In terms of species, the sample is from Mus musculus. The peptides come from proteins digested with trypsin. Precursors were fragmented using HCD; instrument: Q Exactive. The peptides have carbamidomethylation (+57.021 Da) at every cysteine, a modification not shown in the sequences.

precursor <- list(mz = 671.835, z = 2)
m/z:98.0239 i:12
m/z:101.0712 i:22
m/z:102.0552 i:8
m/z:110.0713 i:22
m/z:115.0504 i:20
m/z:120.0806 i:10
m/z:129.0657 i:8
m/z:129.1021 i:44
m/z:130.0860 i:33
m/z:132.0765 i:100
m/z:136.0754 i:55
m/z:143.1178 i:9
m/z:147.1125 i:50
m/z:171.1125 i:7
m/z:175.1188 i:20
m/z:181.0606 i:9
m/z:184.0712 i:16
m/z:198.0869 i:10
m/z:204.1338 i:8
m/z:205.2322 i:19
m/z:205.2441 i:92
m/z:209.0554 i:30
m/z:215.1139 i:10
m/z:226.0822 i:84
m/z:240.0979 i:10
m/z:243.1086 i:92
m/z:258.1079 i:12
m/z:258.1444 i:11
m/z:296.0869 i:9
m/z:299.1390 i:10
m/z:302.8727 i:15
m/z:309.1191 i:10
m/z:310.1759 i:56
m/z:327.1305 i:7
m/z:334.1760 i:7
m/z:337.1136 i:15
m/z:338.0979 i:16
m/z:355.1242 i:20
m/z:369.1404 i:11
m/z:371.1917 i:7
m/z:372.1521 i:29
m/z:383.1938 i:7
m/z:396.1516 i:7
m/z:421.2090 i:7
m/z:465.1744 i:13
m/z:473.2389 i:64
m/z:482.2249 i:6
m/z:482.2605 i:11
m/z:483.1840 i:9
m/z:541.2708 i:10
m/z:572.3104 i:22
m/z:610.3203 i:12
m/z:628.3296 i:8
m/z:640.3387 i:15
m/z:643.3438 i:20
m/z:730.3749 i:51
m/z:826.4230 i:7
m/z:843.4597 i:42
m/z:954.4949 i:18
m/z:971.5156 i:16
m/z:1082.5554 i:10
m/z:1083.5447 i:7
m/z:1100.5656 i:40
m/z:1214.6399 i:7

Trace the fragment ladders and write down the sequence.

The 2+ precursor ion, m/z 671.835, has neutral mass 1341.655 Da.

y ions read from the C-terminal end; the starting point is water plus a proton (19.018):
y1 147.1125: +128.0947 = K
y2 310.1759: +163.0634 = Y
y3 473.2389: +163.0630 = Y
y4 572.3104: +99.0715 = V
y5 643.3438: +71.0334 = A
y6 730.3749: +87.0311 = S
y7 843.4597: +113.0848 = L/I
y8 971.5156: +128.0559 = Q
y9 1100.5656: +129.0500 = E
The gap from the last y ion to the whole peptide (MH+) is 242.10, which corresponds to possibly N + Q

Beginning at a proton (1.007), read the b ions from the N-terminus:
b2 243.1086: +242.1013 = possibly N + Q
b3 372.1521: +129.0435 = E

Putting the steps together: [gap 242.1013]EQLSAVYYK. This is not a full sequence. I and L are not distinguished.

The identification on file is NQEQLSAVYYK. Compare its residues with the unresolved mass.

NQ accounts for the 242.1013 gap (calc. 242.102).
The peptide's calculated mass is 1341.656 Da.

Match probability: 0.99
Labelled peaks:
147.1125  y1
310.1759  y2
473.2389  y3
572.3104  y4
643.3438  y5
730.3749  y6
843.4597  y7
971.5156  y8
1100.5656  y9
243.1086  b2
372.1521  b3
129.1021  y1-H2O
130.0860  y1-NH3
954.4949  y8-NH3
1082.5554  y9-H2O
226.0822  b2-NH3
355.1242  b3-NH3
483.1840  b4-NH3
215.1139  a2
143.1178  internal AV-CO
171.1125  internal AV
240.0979  internal QE-H2O
258.1079  internal QE
258.1444  internal SAV
334.1760  internal AVY
371.1917  internal EQL
421.2090  internal SAVY
101.0712  immonium Q
102.0552  immonium E
136.0754  immonium Y